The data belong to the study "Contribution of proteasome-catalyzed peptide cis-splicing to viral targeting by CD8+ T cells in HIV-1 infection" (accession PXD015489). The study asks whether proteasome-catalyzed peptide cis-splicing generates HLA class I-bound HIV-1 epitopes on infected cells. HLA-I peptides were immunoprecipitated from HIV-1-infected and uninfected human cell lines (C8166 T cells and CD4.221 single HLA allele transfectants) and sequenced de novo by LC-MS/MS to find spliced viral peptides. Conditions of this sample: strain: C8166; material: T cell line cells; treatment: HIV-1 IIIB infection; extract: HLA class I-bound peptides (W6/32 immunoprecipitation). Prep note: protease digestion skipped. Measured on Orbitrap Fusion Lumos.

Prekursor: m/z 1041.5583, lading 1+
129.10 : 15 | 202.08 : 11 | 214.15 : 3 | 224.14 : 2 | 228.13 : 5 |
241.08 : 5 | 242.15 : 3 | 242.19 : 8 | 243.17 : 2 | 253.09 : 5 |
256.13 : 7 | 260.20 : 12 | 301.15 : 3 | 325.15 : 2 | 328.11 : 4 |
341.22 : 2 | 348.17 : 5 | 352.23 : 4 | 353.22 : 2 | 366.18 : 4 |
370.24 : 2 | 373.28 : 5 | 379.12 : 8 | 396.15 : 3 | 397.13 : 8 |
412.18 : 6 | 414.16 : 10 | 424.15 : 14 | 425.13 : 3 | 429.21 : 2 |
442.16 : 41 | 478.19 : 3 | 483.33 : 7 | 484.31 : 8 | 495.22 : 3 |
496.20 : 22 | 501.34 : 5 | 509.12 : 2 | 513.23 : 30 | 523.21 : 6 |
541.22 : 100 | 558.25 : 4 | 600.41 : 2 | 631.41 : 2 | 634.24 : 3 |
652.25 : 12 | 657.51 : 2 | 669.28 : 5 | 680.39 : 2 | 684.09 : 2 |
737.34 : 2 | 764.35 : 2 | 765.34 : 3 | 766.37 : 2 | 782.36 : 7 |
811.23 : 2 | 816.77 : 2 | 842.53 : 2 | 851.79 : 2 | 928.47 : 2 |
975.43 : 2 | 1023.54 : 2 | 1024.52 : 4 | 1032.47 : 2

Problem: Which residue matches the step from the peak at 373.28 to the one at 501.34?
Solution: Observed 128.06, residue mass 128.06, matched to glutamine (Q).

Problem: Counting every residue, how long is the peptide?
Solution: It has 9 residues.

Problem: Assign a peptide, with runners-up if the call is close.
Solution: [-17.0265]-QESNVQLKL (prob. 0.99)

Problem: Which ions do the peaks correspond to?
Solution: 541.22: b5, 442.16: b4, 513.23: a5, 424.15: b4-H2O, 260.20: y2, 652.25: b6-NH3, 202.08: SN internal, 414.16: a4, 484.31: y4-NH3, 242.19: y2-H2O, 483.33: y4-H2O, 782.36: b7, 523.21: b5-H2O, 501.34: y4, 373.28: y3, 669.28: b6, 228.13: VQ internal, 241.08: b2, 328.11: b3, 1024.52: parent-NH3, 242.15: QL internal, 301.15: SNV internal, 765.34: b7-NH3, 214.15: QL-CO internal, 425.13: b4-NH3, 600.41: y5, 1023.54: parent-H2O, 341.22: VQL internal, 370.24: QLK internal, 429.21: SNVQ internal, 764.35: b7-H2O

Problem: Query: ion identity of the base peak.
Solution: m/z 541.22 is identified as b5, representing the first 5 residues (QESNV), charge 1+.

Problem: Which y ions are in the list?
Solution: y2, y3, y4 and y5.

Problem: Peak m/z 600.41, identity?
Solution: It is y5 at m/z 600.41: the last 5 residues (VQLKL), charge 1+.